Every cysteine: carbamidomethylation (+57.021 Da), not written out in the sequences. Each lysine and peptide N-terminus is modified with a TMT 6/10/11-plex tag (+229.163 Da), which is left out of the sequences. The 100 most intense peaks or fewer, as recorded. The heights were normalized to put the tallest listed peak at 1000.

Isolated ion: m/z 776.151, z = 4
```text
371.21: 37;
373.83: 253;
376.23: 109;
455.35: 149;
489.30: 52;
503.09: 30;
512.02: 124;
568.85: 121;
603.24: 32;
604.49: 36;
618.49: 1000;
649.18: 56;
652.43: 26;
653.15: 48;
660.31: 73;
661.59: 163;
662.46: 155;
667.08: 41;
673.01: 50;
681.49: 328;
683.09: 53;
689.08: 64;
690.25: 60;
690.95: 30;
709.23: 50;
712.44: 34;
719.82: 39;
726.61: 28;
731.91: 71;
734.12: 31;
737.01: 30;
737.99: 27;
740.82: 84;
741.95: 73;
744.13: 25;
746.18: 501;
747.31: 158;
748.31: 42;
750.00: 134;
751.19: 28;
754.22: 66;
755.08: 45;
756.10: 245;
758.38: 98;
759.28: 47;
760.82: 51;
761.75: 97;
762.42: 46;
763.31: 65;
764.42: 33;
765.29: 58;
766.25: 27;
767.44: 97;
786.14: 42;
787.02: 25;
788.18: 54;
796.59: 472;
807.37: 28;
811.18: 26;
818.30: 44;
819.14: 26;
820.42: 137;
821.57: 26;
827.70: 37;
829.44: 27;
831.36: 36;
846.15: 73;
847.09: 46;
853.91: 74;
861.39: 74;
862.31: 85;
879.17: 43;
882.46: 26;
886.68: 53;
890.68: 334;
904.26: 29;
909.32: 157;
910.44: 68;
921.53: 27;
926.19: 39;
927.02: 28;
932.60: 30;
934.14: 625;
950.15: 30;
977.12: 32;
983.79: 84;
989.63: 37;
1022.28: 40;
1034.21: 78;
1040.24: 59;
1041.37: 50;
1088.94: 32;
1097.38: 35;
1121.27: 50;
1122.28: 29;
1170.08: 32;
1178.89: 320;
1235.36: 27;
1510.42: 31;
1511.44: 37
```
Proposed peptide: FQEQFLNVSGMPQELSQYPCLK
Certainty: near certain
Other possibilities: none
Modified residues: only the fixed ones; Formula: C134[13C]8H219N31[15N]2O40S2; Bond coverage: 10 of 21; From protein: Ral GTPase-activating protein subunit beta (Ralgapb, Q8BQZ4); Position in protein: 308-329; Protein's organism: Mus musculus
Labelled peaks:
y4(2+): 373.83
y1: 376.23
y5(2+) or b5(2+): 455.35
y2: 489.30
b7(2+): 568.85
b8(2+): 618.49
y3: 649.18
y4: 746.18
y4 13C: 747.31
b11(2+): 756.10
y11(2+): 796.59
y12(2+): 862.31
y13(2+): 890.68
y5 or b5: 909.32
y14(2+): 934.14
y15(2+): 983.79
b6: 1022.28
b18(2+): 1178.89

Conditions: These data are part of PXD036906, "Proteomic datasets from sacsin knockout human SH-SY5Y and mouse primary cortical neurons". Species: Mus musculus. Protease used: trypsin. Fragmentation was done with CID. Fragments were measured at unit resolution, so match them within 0.5 m/z.